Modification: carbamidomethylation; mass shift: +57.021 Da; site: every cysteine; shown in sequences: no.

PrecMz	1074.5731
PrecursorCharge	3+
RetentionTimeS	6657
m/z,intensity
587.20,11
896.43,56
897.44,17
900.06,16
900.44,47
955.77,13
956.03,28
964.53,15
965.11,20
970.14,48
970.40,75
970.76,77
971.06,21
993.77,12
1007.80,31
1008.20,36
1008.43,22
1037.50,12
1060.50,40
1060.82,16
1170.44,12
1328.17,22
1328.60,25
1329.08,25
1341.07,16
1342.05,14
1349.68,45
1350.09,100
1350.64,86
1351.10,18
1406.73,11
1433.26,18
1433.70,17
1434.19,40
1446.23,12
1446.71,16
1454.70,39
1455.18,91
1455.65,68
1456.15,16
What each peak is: 587.20 = y5, 896.43 = y8 +PLV, 970.14 = y17²⁺, 1170.44 = y21²⁺, 1350.09 = y24²⁺ +PNF, 900.44 = y24³⁺, 1406.73 = y25²⁺ +L, 1455.18 = y26²⁺ +P, 1008.20 = y27³⁺ +L, 897.44 = y8 13C
Suggested sequence: ISLPLPNFSSLNLR[+0.9840]ETNLDSLPLVDTHSK (less likely, 15%); alternatively ISLPLPNFSSLNLRETN[+0.9840]LDSLPLVDTHSK (less likely, 15%)
Same sequence; the site is what is uncertain.
Precursor neutral mass: 3220.697 Da

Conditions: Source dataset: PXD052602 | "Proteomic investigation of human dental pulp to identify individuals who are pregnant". The biological source of the sample is Homo sapiens. The sample: material: dental pulp. The proteins had been digested by trypsin. Instrument: LTQ Orbitrap Elite; fragmentation: CID. Fragment tolerance: 0.5 m/z.